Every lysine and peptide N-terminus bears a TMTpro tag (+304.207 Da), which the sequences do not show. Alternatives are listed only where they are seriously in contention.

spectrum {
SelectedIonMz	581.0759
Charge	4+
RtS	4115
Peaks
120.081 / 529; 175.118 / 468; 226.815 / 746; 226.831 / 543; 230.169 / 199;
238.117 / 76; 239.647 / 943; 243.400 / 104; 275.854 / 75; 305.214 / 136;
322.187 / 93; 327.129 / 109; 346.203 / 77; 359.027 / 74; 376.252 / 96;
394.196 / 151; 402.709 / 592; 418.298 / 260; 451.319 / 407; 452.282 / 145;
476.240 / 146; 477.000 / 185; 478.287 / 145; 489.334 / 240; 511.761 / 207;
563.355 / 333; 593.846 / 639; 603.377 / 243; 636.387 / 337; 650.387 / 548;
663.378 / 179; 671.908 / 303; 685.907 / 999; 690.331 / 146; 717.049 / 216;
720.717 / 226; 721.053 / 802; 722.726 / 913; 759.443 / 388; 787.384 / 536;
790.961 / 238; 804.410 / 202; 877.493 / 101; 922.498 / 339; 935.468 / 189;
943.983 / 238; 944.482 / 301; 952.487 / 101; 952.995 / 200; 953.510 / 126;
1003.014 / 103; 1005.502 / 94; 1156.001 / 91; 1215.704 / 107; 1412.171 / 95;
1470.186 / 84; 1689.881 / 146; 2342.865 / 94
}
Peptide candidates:
1) LANLREQGIAFPNDFRR (99%)
Chemical formula: C97[13C]7H166N30[15N]2O28
Cleavages seen: 9 of 16
Observed mass: 2320.274 Da
Stretches of unproven order: L4-G8, P12-D14, F15-R16
Annotated peaks: 685.907 b_10^2 | 239.647 y_3^2 | 593.846 b_8^2 | 402.709 y_6^2 | 650.387 b_9^2 | 787.384 y_6-NH3 | 120.081 immonium F | 175.118 y_1 | 759.443 b_11^2 | 922.498 b_14^2 | 944.482 y_16-NH3^2 iso1 | 418.298 b_1 | 603.377 b_3 | 489.334 b_2 | 943.983 y_16-NH3^2 | 511.761 y_8^2 | 804.410 y_6 | 952.995 y_16^2 iso1 | 394.196 y_6-NH3^2 | 690.331 y_5-NH3 | 476.240 y_7^2 | 478.287 y_3 | 305.214 whole tag | 327.129 int PND | 952.487 y_16^2

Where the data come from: Digest: trypsin. The mass spectrometer used for acquisition was Orbitrap Fusion Lumos.